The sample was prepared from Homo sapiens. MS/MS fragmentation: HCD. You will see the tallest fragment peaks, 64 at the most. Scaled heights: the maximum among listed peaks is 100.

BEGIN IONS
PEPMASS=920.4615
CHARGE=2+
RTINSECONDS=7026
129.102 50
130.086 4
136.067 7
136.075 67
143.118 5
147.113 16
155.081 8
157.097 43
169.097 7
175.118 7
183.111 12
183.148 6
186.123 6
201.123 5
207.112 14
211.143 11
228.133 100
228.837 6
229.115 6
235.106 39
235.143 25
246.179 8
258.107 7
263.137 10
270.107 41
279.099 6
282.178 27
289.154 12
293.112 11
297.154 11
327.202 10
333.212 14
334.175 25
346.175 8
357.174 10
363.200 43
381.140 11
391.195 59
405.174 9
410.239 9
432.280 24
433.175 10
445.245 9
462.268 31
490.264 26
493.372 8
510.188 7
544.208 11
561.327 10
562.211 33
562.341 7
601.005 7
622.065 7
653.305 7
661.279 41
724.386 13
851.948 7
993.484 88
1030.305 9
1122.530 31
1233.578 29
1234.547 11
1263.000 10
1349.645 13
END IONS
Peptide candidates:
1. GVAYVVQEPGDYEVSVK picked at isotope +1, high, 90%
Elemental formula: C83H127N19O28
Explained intensity: 75%
Backbone bonds with an ion: 12 of 16
From protein: Filamin-A (FLNA, P21333)
Location: 2294-2310
Neutral mass: 1838.908 Da (M+1 peak)
Order not shown by the fragments: G1-V2, V6-Q7, P9-D11
Peak assignments: 129.102 a2 | 130.086 y1-NH3 | 136.075 imm. Y | 147.113 y1 | 155.081 PG internal | 157.097 b2 | 207.112 AY-CO internal | 228.133 b3 | 235.106 AY internal | 235.143 YV-CO internal | 246.179 y2 | 258.107 QE internal | 263.137 YV internal | 270.107 PGD internal | 279.099 DY internal | 293.112 YE internal | 327.202 VVQ internal | 333.212 y3 | 334.175 VAY internal | 357.174 VQE internal | 363.200 a4 | 391.195 b4 | 432.280 y4 | 462.268 a5 | 490.264 b5 | 561.327 y5 | 562.211 PGDYE internal | 661.279 PGDYEV internal | 724.386 y6 | 993.484 y9 | 1122.530 y10 | 1349.645 y12